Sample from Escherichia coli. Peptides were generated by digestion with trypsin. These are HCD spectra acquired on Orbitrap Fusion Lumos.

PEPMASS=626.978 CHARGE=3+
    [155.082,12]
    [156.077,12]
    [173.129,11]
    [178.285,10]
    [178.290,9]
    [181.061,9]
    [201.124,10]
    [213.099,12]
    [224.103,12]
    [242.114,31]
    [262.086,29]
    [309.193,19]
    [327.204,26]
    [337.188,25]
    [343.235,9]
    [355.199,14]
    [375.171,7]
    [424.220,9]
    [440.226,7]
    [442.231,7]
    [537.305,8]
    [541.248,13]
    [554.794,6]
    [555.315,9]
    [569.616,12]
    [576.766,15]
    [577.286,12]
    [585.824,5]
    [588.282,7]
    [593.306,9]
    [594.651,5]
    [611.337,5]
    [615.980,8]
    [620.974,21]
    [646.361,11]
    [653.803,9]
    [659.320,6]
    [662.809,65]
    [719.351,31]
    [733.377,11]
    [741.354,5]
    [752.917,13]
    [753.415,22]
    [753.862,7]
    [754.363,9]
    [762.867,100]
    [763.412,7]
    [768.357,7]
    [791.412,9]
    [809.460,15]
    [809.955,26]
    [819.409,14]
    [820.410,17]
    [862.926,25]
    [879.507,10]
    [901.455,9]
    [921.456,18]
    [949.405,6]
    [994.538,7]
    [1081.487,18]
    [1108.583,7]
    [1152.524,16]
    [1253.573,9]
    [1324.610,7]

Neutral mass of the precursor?
Result 1877.912 Da; calc: (m/z − 1.00728) × 3.

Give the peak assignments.
156.08	y1
213.10	y2
440.23	y4
577.29	y5
733.38	y7
820.41	y8
921.46	y9
1081.49	y10
541.25	y10^2+
1152.52	y11
576.77	y11^2+
1253.57	y12
1324.61	y13
662.81	y13^2+
719.35	y14^2+
762.87	y15^2+
819.41	y16^2+
862.93	y17^2+
155.08	b2
242.11	b3
355.20	b4
442.23	b5
555.32	b6
653.80	y13-H2O^2+
753.86	y15-H2O^2+
224.10	b3-H2O
337.19	b4-H2O
424.22	b5-H2O
537.31	b6-H2O
327.20	a4
620.97	parent-H2O^3+
173.13	int SI-CO
201.12	int SI
262.09	int C(+57.02)T
754.36	y15-H2O^2+ M+1

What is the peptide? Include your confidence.
GPSISIATAC(+57.02)TSGVHNIGH (prob. 0.99)